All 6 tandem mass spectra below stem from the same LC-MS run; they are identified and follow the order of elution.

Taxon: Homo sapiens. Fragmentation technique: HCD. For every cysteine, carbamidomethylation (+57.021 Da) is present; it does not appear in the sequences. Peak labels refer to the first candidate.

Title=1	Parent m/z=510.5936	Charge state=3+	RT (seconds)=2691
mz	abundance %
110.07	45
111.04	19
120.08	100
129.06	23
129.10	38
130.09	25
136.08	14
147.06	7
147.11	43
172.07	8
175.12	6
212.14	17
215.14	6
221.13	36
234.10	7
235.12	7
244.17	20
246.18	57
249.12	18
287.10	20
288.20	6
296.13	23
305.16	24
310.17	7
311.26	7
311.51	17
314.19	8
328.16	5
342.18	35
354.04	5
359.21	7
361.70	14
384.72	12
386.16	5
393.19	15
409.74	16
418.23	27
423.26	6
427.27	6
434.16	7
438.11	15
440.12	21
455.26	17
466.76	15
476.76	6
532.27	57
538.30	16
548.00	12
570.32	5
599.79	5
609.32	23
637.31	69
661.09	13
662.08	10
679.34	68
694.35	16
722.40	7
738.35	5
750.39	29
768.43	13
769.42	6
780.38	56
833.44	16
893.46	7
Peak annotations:
imm H: 110.07
imm F: 120.08
y1-H2O: 129.10
y1-NH3: 130.09
y1: 147.11
int NG: 172.07
int LT: 215.14
int TF-CO: 221.13
int HP: 235.12
y2: 246.18
int TF: 249.12
int NGD: 287.10
b3: 296.13
int PPF: 342.18
b4: 393.19
y4: 418.23
int FNGD: 434.16
int PPFL: 455.26
y5: 532.27
y11-NH3^2: 609.32
b6: 637.31
y6: 679.34
a7: 722.40
b7: 750.39
y7: 780.38
b8-H2O: 833.44
Ranked matches:
#1 GTHPPFLTFNGDVK - fairly confident
Precursor error: -5.5 ppm

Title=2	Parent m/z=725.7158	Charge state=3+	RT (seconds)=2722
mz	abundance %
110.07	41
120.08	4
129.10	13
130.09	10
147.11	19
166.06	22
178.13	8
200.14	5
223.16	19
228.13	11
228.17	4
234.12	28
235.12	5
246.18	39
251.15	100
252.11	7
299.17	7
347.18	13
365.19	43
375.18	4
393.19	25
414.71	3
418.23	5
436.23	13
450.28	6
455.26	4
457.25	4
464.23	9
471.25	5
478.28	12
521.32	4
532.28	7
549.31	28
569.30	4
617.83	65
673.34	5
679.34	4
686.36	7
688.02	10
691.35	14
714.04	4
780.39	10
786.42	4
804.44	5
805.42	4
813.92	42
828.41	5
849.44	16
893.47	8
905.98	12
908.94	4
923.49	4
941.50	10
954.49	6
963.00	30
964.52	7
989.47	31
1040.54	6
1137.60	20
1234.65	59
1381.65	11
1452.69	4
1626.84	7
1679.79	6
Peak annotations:
imm H: 110.07
imm F: 120.08
y1-H2O: 129.10
y1-NH3: 130.09
y1: 147.11
int NL-CO: 200.14
a2: 223.16
int NL: 228.13
y2-H2O: 228.17
y2: 246.18
b2: 251.15
int HN: 252.11
int NLA: 299.17
b3-H2O: 347.18
b3: 365.19
int PGTH: 393.19
y4: 418.23
int HNLA: 436.23
a4: 450.28
int PPFL: 455.26
b9^2: 471.25
b4: 478.28
a5: 521.32
b5: 549.31
y10^2: 569.30
y11^2: 617.83
y6: 679.34
y12^2: 686.36
y19^3: 688.02
y7: 780.39
b8-H2O: 786.42
b8: 804.44
y15^2: 813.92
y16^2: 849.44
y8: 893.47
y17^2: 905.98
b9-H2O: 923.49
b9: 941.50
y18-NH3^2: 954.49
y18^2: 963.00
y9: 1040.54
y10: 1137.60
y11: 1234.65
y15: 1626.84
Ranked matches:
#1 LHNLAPGTHPPFLTFNGDVK - confident
Precursor error: -0.8 ppm

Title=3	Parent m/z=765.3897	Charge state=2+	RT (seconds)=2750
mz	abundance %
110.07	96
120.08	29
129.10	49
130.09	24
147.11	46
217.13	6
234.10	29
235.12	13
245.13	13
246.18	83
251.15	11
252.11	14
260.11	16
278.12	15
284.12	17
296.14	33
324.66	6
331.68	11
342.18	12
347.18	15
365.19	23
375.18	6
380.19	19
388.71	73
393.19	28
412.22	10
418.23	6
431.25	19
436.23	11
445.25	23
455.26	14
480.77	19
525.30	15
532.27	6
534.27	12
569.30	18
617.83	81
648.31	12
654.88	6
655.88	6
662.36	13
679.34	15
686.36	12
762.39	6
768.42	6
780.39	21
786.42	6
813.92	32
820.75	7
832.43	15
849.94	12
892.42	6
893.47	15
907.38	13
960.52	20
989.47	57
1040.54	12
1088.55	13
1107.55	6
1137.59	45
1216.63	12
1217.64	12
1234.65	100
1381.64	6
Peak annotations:
imm H: 110.07
imm F: 120.08
y1-H2O: 129.10
y1-NH3: 130.09
y1: 147.11
int PF-CO: 217.13
int HP: 235.12
int PF: 245.13
y2: 246.18
b3-H2O: 278.12
b3: 296.14
int PPF: 342.18
a4: 365.19
b4-H2O: 375.18
b4: 393.19
y4: 418.23
int PPFL: 455.26
y5: 532.27
y10^2: 569.30
y11^2: 617.83
y6: 679.34
y12^2: 686.36
y7: 780.39
y8: 893.47
y9: 1040.54
y10: 1137.59
y11-H2O: 1216.63
y11-H2O M+1: 1217.64
y11: 1234.65
Ranked matches:
#1 GTHPPFLTFNGDVK - confident
Precursor error: -1.7 ppm

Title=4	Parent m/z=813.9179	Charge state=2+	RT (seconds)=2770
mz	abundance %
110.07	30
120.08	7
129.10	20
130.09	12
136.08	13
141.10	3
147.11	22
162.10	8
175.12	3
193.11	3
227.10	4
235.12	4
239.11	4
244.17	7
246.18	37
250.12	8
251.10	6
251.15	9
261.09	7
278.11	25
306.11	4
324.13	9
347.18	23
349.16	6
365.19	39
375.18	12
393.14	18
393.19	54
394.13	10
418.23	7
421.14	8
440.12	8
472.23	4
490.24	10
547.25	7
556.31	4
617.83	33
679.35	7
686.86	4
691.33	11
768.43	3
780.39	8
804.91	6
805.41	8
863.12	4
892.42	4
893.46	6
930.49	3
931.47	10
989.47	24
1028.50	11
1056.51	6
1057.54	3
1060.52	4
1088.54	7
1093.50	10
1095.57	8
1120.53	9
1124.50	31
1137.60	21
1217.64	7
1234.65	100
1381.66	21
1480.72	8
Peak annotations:
imm H: 110.07
imm F: 120.08
y1-H2O: 129.10
y1-NH3: 130.09
y1: 147.11
int HP: 235.12
int TH: 239.11
y2: 246.18
a4: 365.19
b4-H2O: 375.18
b4: 393.19
y4: 418.23
b5-H2O: 472.23
b5: 490.24
int PPFLT: 556.31
y11^2: 617.83
y6: 679.35
b13^2: 691.33
y7: 780.39
parent-H2O^2: 804.91
parent-NH3^2: 805.41
b10: 1095.57
y10: 1137.60
y11: 1234.65
b13: 1381.66
b14: 1480.72
Ranked matches:
#1 PGTHPPFLTFNGDVK - confident
Precursor error: +0.6 ppm

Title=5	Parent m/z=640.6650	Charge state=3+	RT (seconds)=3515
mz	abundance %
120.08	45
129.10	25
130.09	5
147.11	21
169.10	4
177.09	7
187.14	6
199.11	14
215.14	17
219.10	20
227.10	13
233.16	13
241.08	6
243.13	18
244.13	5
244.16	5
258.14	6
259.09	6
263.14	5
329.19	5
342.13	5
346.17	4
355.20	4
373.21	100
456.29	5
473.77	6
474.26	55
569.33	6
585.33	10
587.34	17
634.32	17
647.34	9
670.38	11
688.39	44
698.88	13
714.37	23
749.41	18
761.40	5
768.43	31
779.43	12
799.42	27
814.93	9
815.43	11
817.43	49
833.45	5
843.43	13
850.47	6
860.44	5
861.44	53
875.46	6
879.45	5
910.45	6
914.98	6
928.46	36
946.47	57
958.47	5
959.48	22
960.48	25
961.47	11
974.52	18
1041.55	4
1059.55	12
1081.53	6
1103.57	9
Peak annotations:
imm F: 120.08
y1-H2O: 129.10
y1-NH3: 130.09
y1: 147.11
int TL-CO: 187.14
int TP: 199.11
int TL: 215.14
int PE: 227.10
int EE-H2O: 241.08
int IE: 243.13
int N[+0.9840]K: 244.13
y2-H2O: 258.14
int EE: 259.09
y3-H2O: 355.20
y3: 373.21
b4: 456.29
y4: 474.26
y5-H2O: 569.33
b5: 585.33
y5: 587.34
y6-H2O: 670.38
y6: 688.39
b6: 714.37
y7-H2O: 799.42
y7: 817.43
b7-H2O: 843.43
b7: 861.44
y8-H2O: 928.46
y8: 946.47
b8: 974.52
y9-H2O: 1041.55
y9: 1059.55
b9: 1103.57
Ranked matches:
#1 VN[+0.9840]KIEEFLEETLTPEK - confident
Precursor error: -2.3 ppm

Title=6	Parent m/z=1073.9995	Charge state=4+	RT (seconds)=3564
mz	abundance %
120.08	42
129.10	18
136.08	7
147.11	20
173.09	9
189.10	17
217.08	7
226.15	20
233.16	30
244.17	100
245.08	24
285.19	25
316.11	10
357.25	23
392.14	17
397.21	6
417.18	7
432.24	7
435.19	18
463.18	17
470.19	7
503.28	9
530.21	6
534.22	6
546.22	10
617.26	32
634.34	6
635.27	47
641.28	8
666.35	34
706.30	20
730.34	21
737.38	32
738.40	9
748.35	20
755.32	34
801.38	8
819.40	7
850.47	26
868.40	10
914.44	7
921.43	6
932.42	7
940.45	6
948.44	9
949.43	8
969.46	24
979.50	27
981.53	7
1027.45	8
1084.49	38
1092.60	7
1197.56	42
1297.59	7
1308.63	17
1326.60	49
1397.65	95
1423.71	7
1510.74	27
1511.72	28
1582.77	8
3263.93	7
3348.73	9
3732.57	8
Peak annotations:
imm F: 120.08
y1-H2O: 129.10
imm Y: 136.08
y1: 147.11
y3: 397.21
int TAFD: 435.19
y5: 641.28
y6: 755.32
y7: 868.40
y8: 969.46
y9: 1084.49
y10: 1197.56
y11: 1326.60
y12: 1397.65
y13: 1510.74
Ranked matches:
#1 VFYYEIQNAPEQACHLAKTAFDDAIAELDTLNEDSYK - fairly confident
Precursor error: -4.8 ppm